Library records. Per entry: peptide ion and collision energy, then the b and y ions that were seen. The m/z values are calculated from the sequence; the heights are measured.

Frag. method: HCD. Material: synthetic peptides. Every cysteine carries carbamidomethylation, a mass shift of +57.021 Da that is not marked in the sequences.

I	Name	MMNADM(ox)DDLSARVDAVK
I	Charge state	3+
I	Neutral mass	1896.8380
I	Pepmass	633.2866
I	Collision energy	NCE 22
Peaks
147.113/0.01 (y1)
263.088/0.17 (b2)
377.131/0.06 (b3)
448.168/0.04 (b4)
479.788/0.04 (y9++)
563.195/0.01 (b5)
594.815/0.01 (y11++)
668.332/0.05 (y12++)
725.846/0.21 (y13++)
761.364/0.20 (y14++)
791.321/0.03 (b14++)
818.386/1.00 (y15++)
876.373/0.04 (b16++)
883.906/0.23 (y16++)
$$$$

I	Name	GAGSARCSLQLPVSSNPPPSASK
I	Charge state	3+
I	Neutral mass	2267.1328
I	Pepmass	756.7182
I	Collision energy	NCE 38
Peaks
129.066/0.05 (b2)
147.113/0.04 (y1)
186.087/0.02 (b3)
234.145/0.05 (y2)
293.663/0.02 (y6++)
305.182/0.03 (y3)
342.190/0.04 (y7++)
344.156/0.02 (b5)
374.164/0.02 (b8++)
392.214/0.03 (y4)
430.706/0.04 (b9++)
489.267/0.16 (y5)
494.735/0.07 (b10++)
500.258/0.03 (b6)
551.277/0.04 (b11++)
584.304/0.02 (y12++)
586.320/0.53 (y6)
660.288/0.03 (b7)
683.372/1.00 (y7)
736.370/0.02 (b15++)
747.320/0.09 (b8)
797.415/0.05 (y8)
860.404/0.22 (b9)
884.447/0.04 (y9)
971.479/0.12 (y10)
988.463/0.38 (b10)
1070.544/0.03 (y21++)
1070.548/0.03 (y11)
1101.547/0.21 (b11)
1167.600/0.10 (y12)
1585.775/0.01 (b16)
$$$$

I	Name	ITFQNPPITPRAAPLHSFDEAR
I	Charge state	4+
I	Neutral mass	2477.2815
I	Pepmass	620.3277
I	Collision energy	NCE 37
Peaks
175.119/0.33 (y1)
215.139/0.32 (b2)
246.156/0.42 (y2)
375.199/0.34 (y3)
431.196/0.15 (y7++)
490.226/0.05 (y4)
536.265/0.06 (y9++)
593.316/0.33 (y16+++)
625.667/0.32 (y17+++)
637.294/0.17 (y5)
701.362/0.06 (b6)
724.326/0.65 (y6)
733.879/0.20 (y13++)
784.402/0.29 (y14++)
840.944/0.09 (y15++)
861.385/0.15 (y7)
889.471/1.00 (y16++)
937.997/0.59 (y17++)
995.019/0.24 (y18++)
995.039/0.24 (b18++)
1071.522/0.09 (y9)
$$$$

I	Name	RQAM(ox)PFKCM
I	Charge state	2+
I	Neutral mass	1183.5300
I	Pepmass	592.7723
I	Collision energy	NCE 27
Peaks
150.058/0.03 (y1)
252.123/0.08 (b4++)
285.167/0.02 (b2)
300.650/0.03 (b5++)
310.089/1.00 (y2)
356.204/0.06 (b3)
374.184/0.02 (b6++)
438.184/0.24 (y3)
438.231/0.02 (b7++)
503.239/0.68 (b4)
518.247/0.80 (b8++)
585.252/0.07 (y4)
600.292/0.02 (b5)
682.305/0.23 (y5)
747.361/0.63 (b6)
829.341/0.03 (y6)
875.456/0.77 (b7)
$$$$

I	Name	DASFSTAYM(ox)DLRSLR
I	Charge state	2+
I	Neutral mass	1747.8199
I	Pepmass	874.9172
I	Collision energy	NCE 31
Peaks
175.119/0.43 (y1)
187.071/0.07 (b2)
274.103/0.22 (b3)
288.203/0.07 (y2)
375.235/0.17 (y3)
421.172/0.07 (b4)
508.204/0.05 (b5)
570.795/0.07 (y9++)
609.251/0.05 (b6)
621.319/0.03 (y10++)
644.420/0.87 (y5)
664.835/0.07 (y11++)
680.289/0.10 (b7)
738.369/0.04 (y12++)
759.447/0.06 (y6)
781.885/0.07 (y13++)
817.404/1.00 (y14++)
1105.414/0.06 (b10)
1241.631/0.04 (y10)
1461.631/0.03 (b13)
1574.716/0.08 (b14)
$$$$

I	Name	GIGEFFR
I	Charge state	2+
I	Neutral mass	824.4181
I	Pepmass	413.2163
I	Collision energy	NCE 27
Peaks
171.113/0.12 (b2)
175.119/0.04 (y1)
228.134/0.02 (b3)
322.187/0.02 (y2)
328.164/0.01 (y5++)
357.177/0.01 (b4)
384.706/0.01 (y6++)
469.256/0.14 (y3)
598.298/0.04 (y4)
655.320/1.00 (y5)
$$$$

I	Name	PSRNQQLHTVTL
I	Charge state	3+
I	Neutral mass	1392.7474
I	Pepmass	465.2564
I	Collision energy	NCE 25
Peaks
132.102/0.47 (y1)
233.150/0.83 (y2)
292.151/0.02 (b5++)
332.218/0.01 (y3)
341.193/0.01 (b3)
356.180/0.04 (b6++)
412.722/0.03 (b7++)
433.266/0.01 (y4)
455.236/0.01 (b4)
481.252/0.37 (b8++)
531.776/0.96 (b9++)
570.325/0.01 (y5)
581.310/0.99 (b10++)
583.295/0.05 (b5)
605.339/0.02 (y10++)
631.834/1.00 (b11++)
648.855/0.12 (y11++)
683.409/0.02 (y6)
711.353/0.03 (b6)
811.467/0.01 (y7)
824.437/0.10 (b7)
961.496/0.01 (b8)
$$$$